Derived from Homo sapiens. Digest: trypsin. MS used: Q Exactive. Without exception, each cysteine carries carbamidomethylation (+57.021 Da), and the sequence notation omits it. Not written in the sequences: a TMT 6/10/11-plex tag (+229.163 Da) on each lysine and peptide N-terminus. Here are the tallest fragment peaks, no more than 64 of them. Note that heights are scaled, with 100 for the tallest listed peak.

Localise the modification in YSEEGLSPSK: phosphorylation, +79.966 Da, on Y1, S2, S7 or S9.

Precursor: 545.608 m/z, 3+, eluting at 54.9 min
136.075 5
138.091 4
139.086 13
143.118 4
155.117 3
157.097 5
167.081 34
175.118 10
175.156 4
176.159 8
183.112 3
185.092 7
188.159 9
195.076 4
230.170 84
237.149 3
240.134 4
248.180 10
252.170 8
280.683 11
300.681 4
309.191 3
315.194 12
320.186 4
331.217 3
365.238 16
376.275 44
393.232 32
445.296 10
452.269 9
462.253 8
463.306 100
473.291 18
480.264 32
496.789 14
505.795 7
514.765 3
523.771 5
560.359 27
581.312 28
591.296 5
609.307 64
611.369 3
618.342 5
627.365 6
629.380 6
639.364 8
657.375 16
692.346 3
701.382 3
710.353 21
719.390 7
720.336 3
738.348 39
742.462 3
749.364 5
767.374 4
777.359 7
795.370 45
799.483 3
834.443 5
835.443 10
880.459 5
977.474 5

So it is S7: YSEEGLS[Phospho]PSK. The ion evidence from y3++ at 280.683, y2 at 463.306 and y3 at 560.359 matches a modified S7 and not a modification on S9. Evidence: b3 at 609.307, b4 at 738.348 and b5 at 795.370. Fits S7. Does not fit S2. Ion evidence (b3 at 609.307, b4 at 738.348 and b5 at 795.370) fits S7, not Y1.

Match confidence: 0.99
Peak identities:
  463.306 y2
  230.170 cleaved tag
  609.307 b3
  795.370 b5
  376.275 y1
  738.348 b4
  167.081 PS-H2O internal
  393.232 b1
  480.264 b2
  581.312 a3
  560.359 y3
  710.353 a4
  365.238 a1
  315.194 y4-H3PO4++
  280.683 y3++
  445.296 y2-H2O
  452.269 a2
  462.253 b2-H2O
  777.359 b5-H2O
  185.092 PS internal
  629.380 y4-H3PO4
  157.097 PS-CO internal
  136.075 immonium Y
  591.296 b3-H2O
  977.474 b7-H3PO4
  767.374 a5
  720.336 b4-H2O
  799.483 y6-H3PO4
  742.462 y5-H3PO4